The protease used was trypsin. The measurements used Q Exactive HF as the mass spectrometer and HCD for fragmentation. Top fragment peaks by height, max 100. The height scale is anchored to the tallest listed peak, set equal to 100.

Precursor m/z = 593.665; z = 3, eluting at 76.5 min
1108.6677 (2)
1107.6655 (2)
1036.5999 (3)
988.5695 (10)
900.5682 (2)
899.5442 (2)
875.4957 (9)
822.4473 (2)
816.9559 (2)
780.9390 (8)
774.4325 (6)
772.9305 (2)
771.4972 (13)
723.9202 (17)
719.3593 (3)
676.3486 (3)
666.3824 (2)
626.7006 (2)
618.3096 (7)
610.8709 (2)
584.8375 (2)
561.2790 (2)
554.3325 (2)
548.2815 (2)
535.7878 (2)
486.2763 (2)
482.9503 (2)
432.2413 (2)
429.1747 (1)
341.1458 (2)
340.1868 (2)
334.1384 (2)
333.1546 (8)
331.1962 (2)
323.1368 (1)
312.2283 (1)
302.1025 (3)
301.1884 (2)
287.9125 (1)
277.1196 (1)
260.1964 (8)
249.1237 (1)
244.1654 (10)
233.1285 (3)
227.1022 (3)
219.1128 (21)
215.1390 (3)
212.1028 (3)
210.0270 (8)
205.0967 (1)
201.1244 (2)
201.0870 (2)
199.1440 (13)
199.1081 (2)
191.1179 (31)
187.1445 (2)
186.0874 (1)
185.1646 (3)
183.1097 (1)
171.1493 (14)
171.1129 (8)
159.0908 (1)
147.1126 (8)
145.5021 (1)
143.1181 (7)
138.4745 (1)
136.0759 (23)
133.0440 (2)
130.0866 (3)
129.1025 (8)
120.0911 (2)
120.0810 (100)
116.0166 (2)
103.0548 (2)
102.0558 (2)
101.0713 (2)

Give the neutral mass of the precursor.
1777.973 Da, obtained as 3 × (m/z − 1.00728).

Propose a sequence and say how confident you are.
1) FANPEIAHQPLTTVLK 0.99

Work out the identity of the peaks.
imm(Q): 101.0713
imm(E): 102.0558
imm(F): 120.0810
y1-18: 129.1025
y1-17: 130.0866
y1: 147.1126
int(AN): 186.0874
int(LT-28): 187.1445
a2: 191.1179
int(PE-28): 199.1081
int(TV): 201.1244
int(NP): 212.1028
int(LT): 215.1390
b2: 219.1128
int(PE): 227.1022
y2: 260.1964
int(NPE-18): 323.1368
b3: 333.1546
int(PEI): 340.1868
int(NPE): 341.1458
y13^3: 482.9503
int(PEIAH): 548.2815
y10^2: 554.3325
y11^2: 610.8709
y12-18^2: 666.3824
y13^2: 723.9202
y7: 771.4972
y14^2: 780.9390
y8: 899.5442
y9: 1036.5999
y10: 1107.6655
y10 13C: 1108.6677